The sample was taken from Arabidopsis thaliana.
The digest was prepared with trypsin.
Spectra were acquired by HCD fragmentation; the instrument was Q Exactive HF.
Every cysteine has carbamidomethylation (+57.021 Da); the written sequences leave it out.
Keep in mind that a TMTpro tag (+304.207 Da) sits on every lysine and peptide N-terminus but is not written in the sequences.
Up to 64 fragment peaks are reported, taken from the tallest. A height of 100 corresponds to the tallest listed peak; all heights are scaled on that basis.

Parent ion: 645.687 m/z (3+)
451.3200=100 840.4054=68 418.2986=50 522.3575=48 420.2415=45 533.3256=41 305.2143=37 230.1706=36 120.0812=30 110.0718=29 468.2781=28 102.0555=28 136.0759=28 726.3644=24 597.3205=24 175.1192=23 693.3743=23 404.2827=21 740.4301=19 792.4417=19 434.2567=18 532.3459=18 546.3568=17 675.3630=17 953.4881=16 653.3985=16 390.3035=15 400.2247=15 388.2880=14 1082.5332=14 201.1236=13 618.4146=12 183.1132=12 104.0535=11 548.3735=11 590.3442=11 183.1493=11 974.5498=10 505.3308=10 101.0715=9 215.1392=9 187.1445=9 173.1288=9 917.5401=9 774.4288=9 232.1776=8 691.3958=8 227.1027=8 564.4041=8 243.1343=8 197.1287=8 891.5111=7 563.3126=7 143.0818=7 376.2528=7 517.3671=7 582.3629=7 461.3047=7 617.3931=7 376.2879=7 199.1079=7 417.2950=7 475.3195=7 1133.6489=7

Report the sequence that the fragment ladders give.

Precursor m/z 645.687, charge 3+, neutral mass 1934.039 Da.

We read the y series from the C-terminus, starting from water plus a proton (19.018):
y1 451.3200: +432.3022 = K(+304.21)
y2 522.3575: +71.0375 = A
y3 653.3985: +131.0410 = M
y4 740.4301: +87.0316 = S
MH+ exceeds the last y ion by 1194.62, corresponding to an unassigned stretch

From a start of one proton (1.007), the b ions read from the N-terminal end:
b1 468.2781: +467.2708 = Y with the terminal +304.21
b2 597.3205: +129.0424 = E
b3 726.3644: +129.0439 = E
b4 840.4054: +114.0410 = N
b5 953.4881: +113.0827 = L/I
b6 1082.5332: +129.0451 = E

Joining the ladders at b 1082.5332 and y 740.4301: 113.09 = L/I

The matched peptide reads YEENLELSMAK and has a calculated mass of 1934.032 Da. These steps cannot tell L from I.

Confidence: very high, 99%
Fragment matches: imm(E) = 102.0555, imm(M) = 104.0535, imm(Y) = 136.0759, tag ion = 305.2143, y1 = 451.3200, b1 = 468.2781, y2-NH3 = 505.3308, y2 = 522.3575, b2 = 597.3205, y3 = 653.3985, b3 = 726.3644, y4 = 740.4301, b4 = 840.4054, b5 = 953.4881, b6 = 1082.5332